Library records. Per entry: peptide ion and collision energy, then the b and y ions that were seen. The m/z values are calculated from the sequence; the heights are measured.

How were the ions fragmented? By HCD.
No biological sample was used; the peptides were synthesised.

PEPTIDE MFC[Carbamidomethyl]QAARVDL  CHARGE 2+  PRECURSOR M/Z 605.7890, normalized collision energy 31
132.102 49 y1
247.129 73 y2
279.116 197 b2
346.197 12 y3
433.194 35 b7++
439.147 131 b3
466.735 119 y8++
502.298 116 y4
540.269 25 y9++
567.205 14 b4
573.336 294 y5
638.242 20 b5
644.373 589 y6
772.431 597 y7
865.381 70 b7
932.462 999 y8
964.449 26 b8
1079.530 214 y9

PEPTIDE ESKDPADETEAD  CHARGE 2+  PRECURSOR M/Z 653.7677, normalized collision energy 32
134.045 693 y1
205.082 999 y2
217.082 71 b2
334.124 81 y3
345.177 24 b3
435.172 66 y4
436.685 67 b8++
460.204 365 b4
487.209 108 b9++
551.730 87 b10++
557.257 25 b5
587.249 19 b11++
628.294 122 b6
743.321 249 b7
847.332 72 y8
872.363 373 b8
973.411 275 b9
1090.453 27 y10
1102.453 290 b10

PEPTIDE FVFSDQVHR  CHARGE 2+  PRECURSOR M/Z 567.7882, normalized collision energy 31
175.119 124 y1
247.144 284 b2
312.178 74 y2
327.670 9 y5++
371.186 43 y6++
394.213 12 b3
411.246 41 y3
444.720 272 y7++
494.254 54 y8++
539.305 135 y4
654.332 137 y5
724.330 23 b6
741.364 369 y6
888.432 999 y7
987.501 43 y8

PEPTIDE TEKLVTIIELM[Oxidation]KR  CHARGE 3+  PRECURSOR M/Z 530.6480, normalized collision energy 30
175.119 193 y1
231.098 291 b2
282.170 145 y4++
303.214 83 y2
336.700 65 b6++
346.692 140 y5++
359.193 63 b3
393.242 49 b7++
403.234 404 y6++
449.784 36 b8++
450.249 208 y3
459.776 119 y7++
472.277 168 b4
510.300 300 y8++
514.305 48 b9++
559.834 373 y9++
563.333 440 y4
571.345 158 b5
616.376 511 y10++
672.393 456 b6
680.423 999 y11++
692.376 988 y5
744.945 83 y12++
785.477 455 b7
805.460 591 y6
898.561 38 b8
918.544 98 y7
1019.592 112 y8
1027.603 25 b9
1118.660 33 y9

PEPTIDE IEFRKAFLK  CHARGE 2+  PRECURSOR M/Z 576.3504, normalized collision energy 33
147.113 779 y1
243.134 196 b2
260.197 319 y2
373.221 38 b6++
407.265 89 y3
446.756 86 b7++
455.287 456 y7++
478.302 48 y4
503.298 98 b8++
519.808 122 y8++
546.303 86 b4
606.397 52 y5
674.398 106 b5
745.436 206 b6
762.498 61 y6
892.504 999 b7
909.567 230 y7
1005.588 564 b8
1038.609 226 y8

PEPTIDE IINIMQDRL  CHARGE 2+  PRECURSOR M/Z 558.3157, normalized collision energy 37
132.102 38 y1
227.175 208 b2
288.203 214 y2
341.218 173 b3
403.230 41 y3
501.774 16 y8++
531.289 130 y4
662.329 520 y5
775.413 240 y6
889.456 999 y7
1002.540 157 y8

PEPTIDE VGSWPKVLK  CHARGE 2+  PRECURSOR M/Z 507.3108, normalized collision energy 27
147.113 364 y1
157.097 236 b2
244.129 149 b3
260.197 118 y2
292.710 14 y5++
359.265 49 y3
385.750 135 y6++
429.266 460 y7++
430.208 60 b4
434.258 13 b8++
457.777 889 y8++
487.360 39 y4
584.413 999 y5
655.356 40 b6
754.425 133 b7
770.492 198 y6
857.524 229 y7
867.509 225 b8
914.546 393 y8

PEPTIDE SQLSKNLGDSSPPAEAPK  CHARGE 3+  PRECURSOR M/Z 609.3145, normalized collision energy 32
147.113 12 y1
216.098 590 b2
244.166 171 y2
306.671 48 y6++
315.203 85 y3
329.182 74 b3
355.198 659 y7++
398.714 28 y8++
416.214 27 b4
444.245 28 y4
472.246 35 b9++
515.282 44 y5
515.762 9 b10++
544.309 11 b5
612.335 467 y6
658.352 55 b6
705.865 71 y14++
709.388 999 y7
749.381 138 y15++
771.436 26 b7
796.420 158 y8
805.923 168 y16++
828.457 34 b8
883.452 132 y9
943.484 77 b9
998.479 54 y10
1030.516 11 b10
1055.500 155 y11
1117.548 36 b11
1168.584 41 y12
1282.627 55 y13

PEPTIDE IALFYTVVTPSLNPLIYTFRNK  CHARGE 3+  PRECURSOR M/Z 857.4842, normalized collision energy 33
147.113 37 y1
185.128 884 b2
261.156 250 y2
298.213 588 b3
445.281 64 b4
564.325 118 y4
576.332 132 y9++
633.354 64 y10++
665.373 142 y5
689.896 36 y11++
733.412 52 y12++
781.938 999 y13++
828.436 556 y6
832.462 451 y14++
881.996 196 y15++
931.530 99 y16++
941.520 289 y7
982.054 171 y17++
1054.604 127 y8
1063.586 76 y18++
1151.657 741 y9
1265.700 336 y10
1378.784 65 y11
1465.816 56 y12
1562.869 559 y13
1663.917 147 y14
1762.985 57 y15